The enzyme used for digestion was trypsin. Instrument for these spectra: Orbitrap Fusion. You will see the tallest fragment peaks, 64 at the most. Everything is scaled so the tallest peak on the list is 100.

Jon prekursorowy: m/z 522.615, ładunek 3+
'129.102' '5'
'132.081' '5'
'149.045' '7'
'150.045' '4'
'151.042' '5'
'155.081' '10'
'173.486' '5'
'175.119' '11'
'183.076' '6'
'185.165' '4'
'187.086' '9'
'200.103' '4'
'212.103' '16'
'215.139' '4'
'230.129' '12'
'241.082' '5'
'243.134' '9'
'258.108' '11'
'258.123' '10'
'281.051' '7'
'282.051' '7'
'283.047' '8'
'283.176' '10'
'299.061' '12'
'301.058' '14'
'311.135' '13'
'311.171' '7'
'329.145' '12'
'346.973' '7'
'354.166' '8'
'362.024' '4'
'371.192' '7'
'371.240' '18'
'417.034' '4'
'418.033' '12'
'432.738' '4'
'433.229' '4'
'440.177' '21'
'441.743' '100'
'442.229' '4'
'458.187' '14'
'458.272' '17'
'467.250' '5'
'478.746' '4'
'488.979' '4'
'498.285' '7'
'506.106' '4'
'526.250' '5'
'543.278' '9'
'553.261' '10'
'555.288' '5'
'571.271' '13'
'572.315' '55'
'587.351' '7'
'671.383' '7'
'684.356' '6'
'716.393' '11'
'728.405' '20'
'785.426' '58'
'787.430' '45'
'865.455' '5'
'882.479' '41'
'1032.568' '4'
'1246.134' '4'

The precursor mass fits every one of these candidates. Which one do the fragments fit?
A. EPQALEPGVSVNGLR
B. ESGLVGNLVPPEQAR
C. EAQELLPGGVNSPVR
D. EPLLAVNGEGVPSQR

Selected: C, EAQELLPGGVNSPVR.

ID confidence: 0.99
Interpreted peaks: 175.119 y1, 371.240 y3, 458.272 y4, 572.315 y5, 671.383 y6, 728.405 y7, 785.426 y8, 882.479 y9, 441.743 y9(2+), 498.285 y10(2+), 329.145 b3, 458.187 b4, 571.271 b5, 684.356 b6, 555.288 y5-17, 865.455 y9-17, 432.738 y9-18(2+), 433.229 y9-17(2+), 183.076 b2-18, 311.135 b3-18, 440.177 b4-18, 553.261 b5-18, 543.278 a5, 155.081 int(PG), 200.103 int(AQ), 212.103 int(PGG), 215.139 int(EL-28), 243.134 int(EL), 258.108 int(QE), 311.171 int(PGGV), 371.192 int(QEL), 442.229 int(AQEL)